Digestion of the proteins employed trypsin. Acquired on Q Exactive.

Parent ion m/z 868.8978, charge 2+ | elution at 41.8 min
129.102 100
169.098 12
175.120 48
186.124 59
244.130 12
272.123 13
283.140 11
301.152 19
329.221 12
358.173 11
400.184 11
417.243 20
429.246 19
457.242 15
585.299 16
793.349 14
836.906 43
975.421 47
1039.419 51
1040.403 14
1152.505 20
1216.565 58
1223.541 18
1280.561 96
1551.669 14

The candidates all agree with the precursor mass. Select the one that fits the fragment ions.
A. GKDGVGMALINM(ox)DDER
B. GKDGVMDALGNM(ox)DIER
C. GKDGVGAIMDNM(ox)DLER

Selected: C, GKDGVGAIMDNM(ox)DLER.

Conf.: very strong, 98%
Fragment assignments: 169.098 b2-NH3+; 175.120 y1+; 186.124 b2+; 244.130 internal-KD; 272.123 internal-DGV; 283.140 b3-H2O+; 301.152 b3+; 358.173 b4+; 417.243 y3+; 429.246 a5+; 457.242 b5+; 585.299 b7+; 793.349 y6+; 836.906 prec-CH4SO++; 975.421 y8-CH4SO+; 1039.419 y8+; 1152.505 y9+; 1216.565 y11-CH4SO+; 1223.541 y10+; 1280.561 y11+; 1551.669 y14+